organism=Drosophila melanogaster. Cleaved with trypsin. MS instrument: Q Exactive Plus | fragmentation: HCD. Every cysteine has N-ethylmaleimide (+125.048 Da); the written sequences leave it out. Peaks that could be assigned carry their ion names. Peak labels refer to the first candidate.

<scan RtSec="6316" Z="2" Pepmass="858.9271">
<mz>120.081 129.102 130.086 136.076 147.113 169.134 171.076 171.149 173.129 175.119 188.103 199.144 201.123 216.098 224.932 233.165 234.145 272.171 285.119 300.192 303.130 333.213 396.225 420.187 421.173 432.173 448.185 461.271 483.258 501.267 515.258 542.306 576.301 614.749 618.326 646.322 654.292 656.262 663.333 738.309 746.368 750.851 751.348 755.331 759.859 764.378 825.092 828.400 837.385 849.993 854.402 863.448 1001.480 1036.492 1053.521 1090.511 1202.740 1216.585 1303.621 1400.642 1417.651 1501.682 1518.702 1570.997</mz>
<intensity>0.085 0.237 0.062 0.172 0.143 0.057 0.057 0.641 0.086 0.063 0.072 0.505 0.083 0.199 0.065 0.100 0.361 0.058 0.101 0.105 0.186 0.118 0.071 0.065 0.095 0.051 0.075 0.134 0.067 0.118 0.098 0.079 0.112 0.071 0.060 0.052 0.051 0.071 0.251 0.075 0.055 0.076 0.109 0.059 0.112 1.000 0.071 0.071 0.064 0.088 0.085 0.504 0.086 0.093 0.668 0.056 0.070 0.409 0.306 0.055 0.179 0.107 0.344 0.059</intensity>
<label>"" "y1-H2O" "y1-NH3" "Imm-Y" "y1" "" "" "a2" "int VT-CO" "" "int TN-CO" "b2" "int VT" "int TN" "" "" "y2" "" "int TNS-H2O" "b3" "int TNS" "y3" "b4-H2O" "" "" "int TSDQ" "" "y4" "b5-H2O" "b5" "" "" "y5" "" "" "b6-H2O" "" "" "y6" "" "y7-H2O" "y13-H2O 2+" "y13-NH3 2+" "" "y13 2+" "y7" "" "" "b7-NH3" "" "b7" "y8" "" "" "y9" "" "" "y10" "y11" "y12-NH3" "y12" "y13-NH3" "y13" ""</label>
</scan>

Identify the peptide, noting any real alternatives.
#1 VVTNSYW(kyn)VTSDQVSK (0.90)

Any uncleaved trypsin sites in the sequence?
Count: 0.